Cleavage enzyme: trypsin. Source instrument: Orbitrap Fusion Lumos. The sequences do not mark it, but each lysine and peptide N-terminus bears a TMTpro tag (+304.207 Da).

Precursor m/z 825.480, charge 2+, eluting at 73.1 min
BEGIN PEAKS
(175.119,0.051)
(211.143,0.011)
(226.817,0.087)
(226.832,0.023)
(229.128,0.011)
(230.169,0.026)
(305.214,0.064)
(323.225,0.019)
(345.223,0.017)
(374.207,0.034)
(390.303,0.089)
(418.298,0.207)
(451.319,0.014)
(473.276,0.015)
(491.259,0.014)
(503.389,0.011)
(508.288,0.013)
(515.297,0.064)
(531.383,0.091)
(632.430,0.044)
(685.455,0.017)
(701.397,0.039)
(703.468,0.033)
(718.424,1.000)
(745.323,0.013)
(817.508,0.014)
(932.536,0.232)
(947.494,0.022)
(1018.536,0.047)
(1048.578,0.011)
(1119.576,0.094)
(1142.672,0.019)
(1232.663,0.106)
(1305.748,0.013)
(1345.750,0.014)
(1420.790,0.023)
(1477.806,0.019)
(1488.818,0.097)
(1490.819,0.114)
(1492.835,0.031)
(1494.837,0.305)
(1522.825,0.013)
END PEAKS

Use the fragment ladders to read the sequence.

The neutral mass is 1648.945 Da for the 2+ precursor at m/z 825.480.

The y ladder begins at 19.018 (water plus a proton) and is read from the C-terminus:
y1 175.119: +156.101 = R
y3 345.223: +170.104 = tentatively A + V, or G + L/I, order unknown
y4 508.288: +163.065 = Y
y6 718.424: +210.136 = tentatively L/I + P, order unknown
y ion 947.494: +229.070 = tentatively D + N, order unknown
y ion 1018.536: +71.042 = A
y ion 1119.576: +101.040 = T
y ion 1232.663: +113.087 = L/I
From the last y ion to the intact peptide (MH+): 417.29 = L/I with the terminal +304.21

Reading from the N-terminal end, the b series starts at a proton (1.007):
b1 418.298: +417.291 = L/I with the terminal +304.21
b2 531.383: +113.085 = L/I
b3 632.430: +101.047 = T
b4 703.468: +71.038 = A
b ion 817.508: +114.040 = tentatively N, or G + G
b ion 932.536: +115.028 = D
b ion 1142.672: +210.136 = tentatively L/I + P, order unknown
b ion 1305.748: +163.076 = Y
End of the b ladder to MH+ - H2O: 326.19 = residues left unassigned

Result: LLTA<114.040>D<210.136>Y<170.104>R, incomplete where a mass is shown. L stands for leucine or isoleucine, which have the same mass.

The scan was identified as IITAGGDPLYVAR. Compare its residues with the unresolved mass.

114.040 = GG (calculated 114.043)
210.136 = PL (calculated 210.137)
170.104 = VA (calculated 170.106)
The peptide's calculated mass is 1648.947 Da.

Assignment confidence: 0.99
Ion assignments: 175.119 [y1]; 211.143 [PL internal]; 229.128 [y2-17]; 305.214 [intact tag]; 345.223 [y3]; 374.207 [PLY internal]; 390.303 [a1]; 418.298 [b1]; 473.276 [PLYV internal]; 491.259 [y4-17]; 503.389 [a2]; 508.288 [y4]; 531.383 [b2]; 632.430 [b3]; 685.455 [b4-18]; 701.397 [y6-17]; 703.468 [b4]; 718.424 [y6]; 817.508 [b6]; 932.536 [b7]; 947.494 [y9]; 1018.536 [y10]; 1119.576 [y11]; 1142.672 [b9]; 1232.663 [y12]; 1305.748 [b10]